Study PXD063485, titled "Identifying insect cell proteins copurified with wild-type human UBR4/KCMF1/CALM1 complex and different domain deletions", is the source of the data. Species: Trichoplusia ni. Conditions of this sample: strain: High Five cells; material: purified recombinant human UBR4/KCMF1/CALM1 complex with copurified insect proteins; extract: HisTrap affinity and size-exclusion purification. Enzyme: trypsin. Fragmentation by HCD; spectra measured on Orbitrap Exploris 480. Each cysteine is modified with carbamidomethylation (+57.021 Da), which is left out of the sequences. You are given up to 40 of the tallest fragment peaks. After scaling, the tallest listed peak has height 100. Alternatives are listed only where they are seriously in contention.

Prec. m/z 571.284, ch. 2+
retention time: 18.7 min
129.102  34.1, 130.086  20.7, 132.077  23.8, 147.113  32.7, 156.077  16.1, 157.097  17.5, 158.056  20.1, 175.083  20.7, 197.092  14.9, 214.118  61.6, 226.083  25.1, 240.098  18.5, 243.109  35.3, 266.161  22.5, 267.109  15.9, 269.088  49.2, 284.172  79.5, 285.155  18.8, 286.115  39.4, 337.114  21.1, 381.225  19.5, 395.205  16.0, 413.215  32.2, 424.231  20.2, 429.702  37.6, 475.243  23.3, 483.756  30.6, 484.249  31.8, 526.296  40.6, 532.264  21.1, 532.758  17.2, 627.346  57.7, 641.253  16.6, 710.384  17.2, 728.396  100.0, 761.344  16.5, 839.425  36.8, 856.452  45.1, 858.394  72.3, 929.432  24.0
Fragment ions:
y6	728.40
y2	284.17
b7	858.39
y5	627.35
b2-NH3	269.09
y7	856.45
y4	526.30
b2	286.12
y7-NH3	839.43
y1-H2O	129.10
y1	147.11
y3	413.22
y8-NH3^2+	484.25
y8-H2O^2+	483.76
y2-H2O	266.16
y1-NH3	130.09
b1	158.06
y6-H2O	710.38
y3-H2O	395.21
internal-EH	267.11
Rank 1: [+43.0058]-NQQTTIEHK (high)
Share of listed intensity explained: 63%
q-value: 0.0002
Species: Trichoplusia ni
Residues the ladder does not order: none